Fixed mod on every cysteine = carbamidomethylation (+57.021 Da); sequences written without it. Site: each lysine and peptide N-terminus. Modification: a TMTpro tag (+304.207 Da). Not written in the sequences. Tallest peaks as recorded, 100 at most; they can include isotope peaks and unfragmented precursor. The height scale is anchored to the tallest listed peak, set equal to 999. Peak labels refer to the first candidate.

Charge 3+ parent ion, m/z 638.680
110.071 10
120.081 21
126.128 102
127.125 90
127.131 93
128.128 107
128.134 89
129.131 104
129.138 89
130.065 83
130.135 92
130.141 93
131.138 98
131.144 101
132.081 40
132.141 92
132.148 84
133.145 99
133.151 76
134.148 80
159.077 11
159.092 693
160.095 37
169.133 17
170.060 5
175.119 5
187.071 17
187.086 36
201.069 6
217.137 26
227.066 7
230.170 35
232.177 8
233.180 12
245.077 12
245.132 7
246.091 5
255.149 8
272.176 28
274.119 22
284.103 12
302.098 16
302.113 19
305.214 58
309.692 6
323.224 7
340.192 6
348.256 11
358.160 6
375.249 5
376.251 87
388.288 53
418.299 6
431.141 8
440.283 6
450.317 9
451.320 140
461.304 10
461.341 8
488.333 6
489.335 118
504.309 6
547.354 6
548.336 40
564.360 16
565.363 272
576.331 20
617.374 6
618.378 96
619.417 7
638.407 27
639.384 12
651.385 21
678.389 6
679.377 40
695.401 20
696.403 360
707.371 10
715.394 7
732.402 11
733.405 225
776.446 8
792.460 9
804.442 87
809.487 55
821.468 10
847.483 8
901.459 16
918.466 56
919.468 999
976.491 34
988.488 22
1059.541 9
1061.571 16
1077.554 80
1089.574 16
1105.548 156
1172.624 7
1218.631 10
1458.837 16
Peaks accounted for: [(919.468, "b6"), (159.092, "imm. W"), (696.403, "y3"), (565.363, "y2"), (733.405, "b4"), (1105.548, "b7"), (451.320, "y1"), (489.335, "b2"), (128.128, "reporter"), (129.131, "reporter"), (126.128, "reporter"), (131.144, "reporter"), (133.145, "reporter"), (131.138, "reporter"), (618.378, "b3"), (127.131, "reporter"), (130.141, "reporter"), (132.141, "reporter"), (130.135, "reporter"), (127.125, "reporter"), (128.134, "reporter"), (129.138, "reporter"), (376.251, "b1"), (804.442, "b5"), (132.148, "reporter"), (1077.554, "a7"), (134.148, "reporter"), (133.151, "reporter"), (305.214, "intact tag"), (809.487, "y4"), (548.336, "y2-NH3"), (679.377, "y3-NH3"), (160.095, "imm. W iso1"), (217.137, "int. IM-CO"), (274.119, "int. DW-CO"), (302.113, "int. DW"), (187.071, "int. DA"), (901.459, "b6-H2O"), (302.098, "int. DAD"), (245.077, "int. ED"), (348.256, "a1"), (159.077, "int. DA-CO"), (1218.631, "b8"), (792.460, "y4-NH3"), (776.446, "a5"), (461.341, "a2"), (431.141, "int. EDAD"), (245.132, "int. IM"), (227.066, "int. ED-H2O"), (715.394, "b4-H2O"), (547.354, "y2-H2O"), (340.192, "y3-NH3++"), (678.389, "y3-H2O"), (358.160, "int. IED"), (246.091, "int. MN")]
Interpretation: AIEDADWIMNK
Est. probability: 99%
Mods: only the fixed ones
Molecular formula: C73[13C]14H138N16[15N]4O25S
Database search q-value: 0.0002
Source protein: LYR motif-containing protein 9 (Lyrm9, B2RZD7)
Protein positions: 63-73

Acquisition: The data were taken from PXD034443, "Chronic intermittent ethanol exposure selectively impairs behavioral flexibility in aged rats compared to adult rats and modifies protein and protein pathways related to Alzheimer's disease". organism=Rattus norvegicus. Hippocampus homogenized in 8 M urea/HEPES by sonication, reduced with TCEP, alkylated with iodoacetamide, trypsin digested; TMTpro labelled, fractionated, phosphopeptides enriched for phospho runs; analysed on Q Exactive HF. The sample: material: hippocampus; time: young adult (8 weeks old at start); tmt mix: ethanol gavage and water gavage rats; fraction: 24. Proteolysis: trypsin. The mass spectrometer was Q Exactive HF.